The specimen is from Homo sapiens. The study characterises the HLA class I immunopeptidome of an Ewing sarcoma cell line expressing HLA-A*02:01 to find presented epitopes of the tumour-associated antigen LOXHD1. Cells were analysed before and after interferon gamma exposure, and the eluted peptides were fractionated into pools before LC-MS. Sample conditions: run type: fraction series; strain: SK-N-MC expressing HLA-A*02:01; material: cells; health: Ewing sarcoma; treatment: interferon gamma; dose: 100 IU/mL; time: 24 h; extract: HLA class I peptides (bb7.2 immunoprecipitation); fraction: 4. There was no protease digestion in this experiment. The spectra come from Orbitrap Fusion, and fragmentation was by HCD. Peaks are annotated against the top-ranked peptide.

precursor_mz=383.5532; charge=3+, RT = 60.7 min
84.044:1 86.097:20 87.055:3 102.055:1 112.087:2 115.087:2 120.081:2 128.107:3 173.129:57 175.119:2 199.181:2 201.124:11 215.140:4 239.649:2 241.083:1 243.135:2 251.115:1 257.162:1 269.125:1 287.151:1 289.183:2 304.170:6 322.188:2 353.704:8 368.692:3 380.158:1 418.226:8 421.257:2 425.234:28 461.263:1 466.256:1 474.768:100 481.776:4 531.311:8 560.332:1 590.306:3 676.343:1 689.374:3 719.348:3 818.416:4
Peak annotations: 474.768: y7(2+), 173.129: a2, 86.097: L/I immonium, 201.124: b2, 418.226: y6(2+), 531.311: y8(2+), 353.704: y5(2+), 818.416: y6-NH3, 215.140: int(LE-CO), 689.374: y5-NH3, 120.081: F immonium, 243.135: int(LE), 421.257: y3, 112.087: R-NH3 immonium, 289.183: y4(2+), 102.055: E immonium, 84.044: E-H2O immonium, 466.256: y7-NH3(2+), 560.332: y4-NH3, 257.162: y2-NH3
Ranking:
* SLLEERFRV | 0.99
Modified residues: none | Chemical formula: C51H85N15O15 | Theoretical neutral mass: 1147.6350 Da | Precursor mass error: +2.4 ppm | Explained intensity: 77% | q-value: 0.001 | Species: Homo sapiens | Precursor neutral mass: 1147.638 Da | Order taken from the database: F7-V9